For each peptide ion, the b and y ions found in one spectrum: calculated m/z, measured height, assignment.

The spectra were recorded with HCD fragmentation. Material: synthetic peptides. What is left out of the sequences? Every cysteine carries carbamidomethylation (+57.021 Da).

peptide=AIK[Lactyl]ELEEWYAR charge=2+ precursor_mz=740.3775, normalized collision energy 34
175.119 15 y1
185.128 9 b2
246.156 11 y2
385.245 25 b3
409.219 14 y3
514.287 9 b4
595.299 30 y4
627.371 1 b5
648.317 5 y9^2
724.341 34 y5
756.414 1 b6
853.384 52 y6
966.468 88 y7
1071.536 1 b8
1095.510 100 y8
1295.627 64 y9

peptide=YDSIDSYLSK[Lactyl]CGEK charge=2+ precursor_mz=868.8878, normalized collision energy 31
147.113 32 y1
276.155 2 y2
279.098 100 b2
333.177 13 y3
366.130 63 b3
594.241 5 b5
681.273 5 b6
693.324 8 y5
702.803 6 b11^2
729.843 9 y12^2
844.336 6 b7
1244.568 1 b10
1573.705 1 y13

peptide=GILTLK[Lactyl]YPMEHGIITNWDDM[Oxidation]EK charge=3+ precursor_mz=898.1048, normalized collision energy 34
147.113 70 y1
171.113 100 b2
212.099 13 y3^2
276.155 25 y2
284.197 50 b3
385.245 56 b4
423.191 17 y3
538.218 17 y4
653.245 17 y5
1097.993 22 y17^2
1154.535 61 y18^2

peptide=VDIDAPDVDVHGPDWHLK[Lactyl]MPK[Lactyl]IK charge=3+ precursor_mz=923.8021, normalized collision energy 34
147.113 42 y1
215.103 57 b2
260.197 27 y2
443.214 31 b4
557.366 100 y4
611.304 11 b6
688.406 26 y5
797.427 18 y12^2
865.956 39 y13^2
888.522 39 y6
1001.606 31 y7
1128.578 50 y18^2
1138.665 14 y8
1324.745 24 y9
1593.846 27 y12

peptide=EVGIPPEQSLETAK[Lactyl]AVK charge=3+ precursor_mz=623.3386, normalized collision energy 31
147.113 46 y1
159.113 3 y3^2
229.118 26 b2
246.181 16 y2
286.140 46 b3
317.218 9 y3
399.224 15 b4
517.334 4 y4
686.870 4 y12^2
689.419 66 y6
735.396 100 y13^2
818.462 24 y7
861.451 1 b16^2
931.546 6 y8
937.463 2 b9
1018.578 7 y9
1372.732 1 y12

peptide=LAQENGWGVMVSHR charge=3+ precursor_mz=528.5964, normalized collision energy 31
156.593 1 y2^2
175.119 68 y1
185.128 50 b2
249.643 1 y4^2
312.178 33 y2
313.187 100 b3
315.163 16 y5^2
364.697 6 y6^2
393.208 18 y7^2
399.210 69 y3
442.230 10 b4
486.248 23 y8^2
498.278 71 y4
514.758 25 y9^2
556.273 3 b5
571.780 2 y10^2
629.319 76 y5
705.335 4 b13^2
728.387 38 y6
785.409 30 y7
971.488 9 y8
1028.509 5 y9

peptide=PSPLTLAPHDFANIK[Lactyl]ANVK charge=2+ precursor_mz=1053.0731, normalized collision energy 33
147.113 19 y1
185.092 25 b2
246.181 16 y2
282.145 10 b3
360.224 26 y3
395.229 38 b4
431.261 37 y4
496.277 16 b5
609.361 16 b6
631.377 30 y5
664.852 7 y11^2
680.398 28 b7
713.378 16 y12^2
737.888 5 b14^2
744.461 12 y6
858.504 17 y7
929.541 7 y8
1076.610 20 y9
1191.637 17 y10
1328.696 13 y11
1425.749 100 y12
1474.769 6 b14
1496.786 21 y13
1609.870 9 y14